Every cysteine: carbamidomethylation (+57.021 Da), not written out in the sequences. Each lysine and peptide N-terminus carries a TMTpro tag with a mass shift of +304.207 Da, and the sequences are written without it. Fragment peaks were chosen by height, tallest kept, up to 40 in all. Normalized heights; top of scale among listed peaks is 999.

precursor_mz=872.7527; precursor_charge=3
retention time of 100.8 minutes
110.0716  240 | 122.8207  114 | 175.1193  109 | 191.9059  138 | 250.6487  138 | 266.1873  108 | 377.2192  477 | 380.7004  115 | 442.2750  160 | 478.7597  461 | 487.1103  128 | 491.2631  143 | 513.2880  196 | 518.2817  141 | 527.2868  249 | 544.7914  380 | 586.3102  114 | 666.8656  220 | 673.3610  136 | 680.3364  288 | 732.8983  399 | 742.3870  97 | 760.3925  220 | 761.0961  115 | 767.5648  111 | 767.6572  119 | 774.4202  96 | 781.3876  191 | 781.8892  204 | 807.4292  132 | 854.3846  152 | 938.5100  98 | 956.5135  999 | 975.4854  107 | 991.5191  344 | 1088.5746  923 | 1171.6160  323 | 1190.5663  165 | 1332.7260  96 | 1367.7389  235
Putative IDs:
#1 HSSGSLT[Phospho]PPVT[Phospho]PPITPSSSFR (prob. 0.99)
Calculated mass: 2615.2358 Da | Error: +0.2 ppm | Intensity explained: 67% | Cleavages seen: 9 of 20 | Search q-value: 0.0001 | Source protein: Juxtaposed with another zinc finger protein 1 (Jazf1, Q80ZQ5) | Location: 103-123 | Measured neutral mass: 2615.236 Da
Ions assigned:
| m/z | ion |
|---|---|
| 956.5135 | b(7)-H3PO4 |
| 1088.5746 | y(10) |
| 478.7597 | b(7)-H3PO4²⁺ |
| 732.8983 | y(14)-H3PO4²⁺ |
| 544.7914 | y(10)²⁺ |
| 991.5191 | y(9) |
| 1171.6160 | y(11)-H3PO4 |
| 680.3364 | y(6) |
| 527.2868 | b(8)-H3PO4²⁺ |
| 110.0716 | Imm-H |
| 1367.7389 | y(13)-H3PO4 |
| 760.3925 | b(5) |
| 781.8892 | y(14)²⁺ |
| 781.3876 | y(7) |
| 442.2750 | b(1) |
| 673.3610 | b(4) |
| 380.7004 | b(5)²⁺ |
| 586.3102 | y(11)-H3PO4²⁺ |
| 175.1193 | y(1) |
| 742.3870 | b(5)-H2O |

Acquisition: The material is from Mus musculus. Recorded for this sample: material: whole brain; time: postnatal day 21; extract: phosphopeptide immunoaffinity enrichment. Proteolysis was carried out with trypsin. Instrument used: Orbitrap Fusion. Fragmentation used: HCD.